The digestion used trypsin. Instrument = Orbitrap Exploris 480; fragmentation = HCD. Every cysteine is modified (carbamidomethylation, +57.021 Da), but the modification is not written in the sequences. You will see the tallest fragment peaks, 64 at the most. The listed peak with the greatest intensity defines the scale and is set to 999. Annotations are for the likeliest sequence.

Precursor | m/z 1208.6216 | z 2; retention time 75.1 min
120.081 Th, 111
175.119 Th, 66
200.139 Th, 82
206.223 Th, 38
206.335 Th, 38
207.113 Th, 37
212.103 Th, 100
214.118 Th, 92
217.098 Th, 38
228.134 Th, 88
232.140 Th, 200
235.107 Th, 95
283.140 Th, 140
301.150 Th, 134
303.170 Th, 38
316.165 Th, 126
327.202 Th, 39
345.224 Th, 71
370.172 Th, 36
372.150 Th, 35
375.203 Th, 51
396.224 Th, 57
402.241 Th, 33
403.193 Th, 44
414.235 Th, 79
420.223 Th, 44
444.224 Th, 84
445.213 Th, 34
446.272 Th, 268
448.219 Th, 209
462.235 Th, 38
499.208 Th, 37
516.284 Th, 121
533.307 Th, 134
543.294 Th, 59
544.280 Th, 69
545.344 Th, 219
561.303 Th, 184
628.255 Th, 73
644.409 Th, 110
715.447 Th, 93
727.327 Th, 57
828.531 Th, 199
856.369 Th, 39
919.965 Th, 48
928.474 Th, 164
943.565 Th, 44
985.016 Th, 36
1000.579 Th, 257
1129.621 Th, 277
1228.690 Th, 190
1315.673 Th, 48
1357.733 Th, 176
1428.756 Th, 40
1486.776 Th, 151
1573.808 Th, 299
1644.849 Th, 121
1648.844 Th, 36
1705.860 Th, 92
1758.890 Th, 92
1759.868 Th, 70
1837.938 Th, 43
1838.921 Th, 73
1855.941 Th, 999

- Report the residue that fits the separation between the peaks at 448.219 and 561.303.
  A difference of 113.084 is observed; it matches leucine or isoleucine (L/I), residue mass 113.084.

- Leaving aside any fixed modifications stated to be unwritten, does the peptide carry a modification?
  No, none to report.

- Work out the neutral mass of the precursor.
  2415.229 Da, found by subtracting 1.00728 from the m/z and multiplying the difference by 2.

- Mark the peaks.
  175.12 y1 +R, 232.14 y2 +G, 345.22 y3 +I, 446.27 y4 +T, 545.34 y5 +V, 644.41 y6 +V, 715.45 y7 +A, 828.53 y8 +L, 943.57 y9 +D, 1000.58 y10 +G, 1129.62 y11 +E, 1228.69 y12 +V, 1357.73 y13 +E, 1486.78 y14 +E, 1573.81 y15 +S, 1644.85 y16 +A, 1758.89 y17 +N, 1855.94 y18 +P, 928.47 y18++, 985.02 y19++ +L, 235.11 b2 +FS, 448.22 b4 +VN, 561.30 b5 +L, 1837.94 y18-H2O, 1838.92 y18-NH3, 919.97 y18-NH3++, 217.10 b2-H2O, 316.17 b3-H2O, 543.29 b5-H2O, 544.28 b5-NH3, 207.11 a2, 420.22 a4, 533.31 a5, 200.14 internal NL-CO, 212.10 internal PN, 214.12 internal VN, 228.13 internal NL, 283.14 internal PNA, 301.15 internal SVN, 327.20 internal VNL, 370.17 internal PNAS, 396.22 internal LPNA, 414.24 internal SVNL, 628.26 internal PNASEE, 120.08 F immonium

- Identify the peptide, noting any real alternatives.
  FSVNLPNASEEVEGDLAVVTIGR (0.99)